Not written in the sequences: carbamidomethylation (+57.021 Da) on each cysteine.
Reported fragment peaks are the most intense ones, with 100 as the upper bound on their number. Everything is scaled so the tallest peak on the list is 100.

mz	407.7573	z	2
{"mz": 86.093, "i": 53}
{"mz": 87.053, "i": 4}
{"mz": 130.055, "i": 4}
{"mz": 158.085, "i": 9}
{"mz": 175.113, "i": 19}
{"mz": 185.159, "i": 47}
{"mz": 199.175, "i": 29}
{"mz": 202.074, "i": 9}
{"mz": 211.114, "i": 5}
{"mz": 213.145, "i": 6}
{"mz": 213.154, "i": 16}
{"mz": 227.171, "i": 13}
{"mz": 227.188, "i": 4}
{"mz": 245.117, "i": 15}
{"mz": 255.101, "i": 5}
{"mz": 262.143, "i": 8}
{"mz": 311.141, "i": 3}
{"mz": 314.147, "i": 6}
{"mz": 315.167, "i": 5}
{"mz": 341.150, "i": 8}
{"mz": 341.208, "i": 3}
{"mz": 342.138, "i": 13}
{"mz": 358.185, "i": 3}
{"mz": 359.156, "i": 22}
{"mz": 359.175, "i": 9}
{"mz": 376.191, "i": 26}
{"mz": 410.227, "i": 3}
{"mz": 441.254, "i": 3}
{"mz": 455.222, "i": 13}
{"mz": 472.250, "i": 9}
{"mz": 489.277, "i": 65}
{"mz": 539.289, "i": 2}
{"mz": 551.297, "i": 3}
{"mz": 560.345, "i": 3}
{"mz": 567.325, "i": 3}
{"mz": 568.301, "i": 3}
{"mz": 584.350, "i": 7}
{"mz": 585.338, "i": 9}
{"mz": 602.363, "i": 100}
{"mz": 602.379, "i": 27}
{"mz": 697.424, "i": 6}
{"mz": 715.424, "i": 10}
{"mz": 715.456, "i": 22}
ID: VLLLNSR
Assignment confidence: confident, 99%
Modifications: none; Calculated mass: 813.5072 Da; Error: -8.8 ppm; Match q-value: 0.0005; Protein match: Glyceraldehyde-3-phosphate dehydrogenase 2 (gapB, O34425); Residues: 72-78; Observed mass: 813.500 Da; Residues whose order the peaks leave open: N5-R7
Assigned peaks: internal LNS = 315.167; y3-H2O = 358.185; y3 = 376.191; y4-NH3 = 472.250; y4 = 489.277; y5-H2O = 584.350; y5-NH3 = 585.338; y5 = 602.363; y6-H2O = 697.424; y6 = 715.456

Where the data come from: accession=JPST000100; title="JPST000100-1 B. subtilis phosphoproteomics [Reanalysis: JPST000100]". The sample was obtained from Bacillus subtilis. Recorded for this sample: extract: phosphopeptide enrichment. Peptides were generated by digestion with trypsin. Mass spectrometer: TripleTOF 5600.